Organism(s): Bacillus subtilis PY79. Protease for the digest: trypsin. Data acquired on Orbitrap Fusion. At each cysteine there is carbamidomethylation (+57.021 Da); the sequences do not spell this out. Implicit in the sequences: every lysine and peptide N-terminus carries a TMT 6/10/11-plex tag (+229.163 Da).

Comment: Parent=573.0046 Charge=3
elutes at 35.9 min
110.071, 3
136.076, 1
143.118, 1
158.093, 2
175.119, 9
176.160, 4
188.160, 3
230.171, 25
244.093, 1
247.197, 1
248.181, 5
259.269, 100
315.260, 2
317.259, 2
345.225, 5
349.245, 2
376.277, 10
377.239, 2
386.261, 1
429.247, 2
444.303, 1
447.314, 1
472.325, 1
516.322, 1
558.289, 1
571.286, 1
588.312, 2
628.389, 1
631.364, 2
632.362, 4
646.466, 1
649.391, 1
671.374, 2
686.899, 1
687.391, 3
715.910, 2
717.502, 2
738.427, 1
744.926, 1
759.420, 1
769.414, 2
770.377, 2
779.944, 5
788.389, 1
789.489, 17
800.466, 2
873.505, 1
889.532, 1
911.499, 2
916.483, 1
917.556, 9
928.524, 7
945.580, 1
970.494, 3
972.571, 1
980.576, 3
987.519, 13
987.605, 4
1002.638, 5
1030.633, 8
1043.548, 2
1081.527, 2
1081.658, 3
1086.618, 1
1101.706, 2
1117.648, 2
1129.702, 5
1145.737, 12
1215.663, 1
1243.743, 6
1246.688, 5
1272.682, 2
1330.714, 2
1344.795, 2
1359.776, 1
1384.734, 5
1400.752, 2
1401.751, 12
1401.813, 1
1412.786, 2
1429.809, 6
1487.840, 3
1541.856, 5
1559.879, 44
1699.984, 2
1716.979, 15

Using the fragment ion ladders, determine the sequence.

Neutral precursor mass: 1715.992 Da, from m/z 573.0046 at charge 3+.

y ladder, starting at 19.018 for water plus a proton, read from the C-terminus:
y1 175.119: +156.101 = R
y3 345.225: +170.106 = a mass that would fit A + V, or G + L/I
y5 588.312: +243.087 = a mass that would fit D + Q, or E + N, or G + W
y7 800.466: +212.154 = a mass that would fit L/I + V
y8 928.524: +128.058 = Q
y9 1043.548: +115.024 = D
Mass difference, last y ion to MH+: 673.45 = a mass that would fit K(+229.16) + S, after taking off the terminal +229.16

Series: b; read from: N-terminus; start: a proton (1.007):
b ion 789.489: +788.482 = a gap of unknown composition
b ion 917.556: +128.067 = Q
b ion 1030.633: +113.077 = L/I
b ion 1129.702: +99.069 = V
b ion 1243.743: +114.041 = N
b ion 1429.809: +186.066 = a mass that would fit W, or A + D, or E + G
Beyond the last b ion, up to the whole peptide (MH+, less water): 269.18 = a mass that would fit L/I + R

Given the precursor mass, the b ion at 1243.743 and the y ion at 345.225 break bonds that are 129.04 apart: E
Given the precursor mass, the b ion at 1429.809 and the y ion at 345.225 break bonds that are 57.03 apart: G
Given the precursor mass, the b ion at 1429.809 and the y ion at 175.119 break bonds that are 113.08 apart: L/I

Sequence with mass gaps: <673.45>DQLVNEGLR. I and L are not distinguished.

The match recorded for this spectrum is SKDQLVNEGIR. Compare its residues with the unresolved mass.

- (tmt)-SK(tmt): calculated 673.453, observed 673.45
The whole peptide comes to 1715.994 Da, against 1715.992 measured.

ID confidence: 0.99
Peak identities: 230.171 tag ion, 789.489 b3+, 917.556 b4+, 175.119 y1+, 1030.633 b5+, 928.524 y8+, 1243.743 b7+, 1429.809 b9+, 1129.702 b6+, 1002.638 a5+, 345.225 y3+, 158.093 y1-NH3+, 1101.706 a6+, 1043.548 y9+, 911.499 y8-NH3+, 588.312 y5+, 800.466 y7+, 1412.786 b9-NH3+, 1401.813 a9+, 571.286 y5-NH3+, 646.466 a2+, 686.899 b8++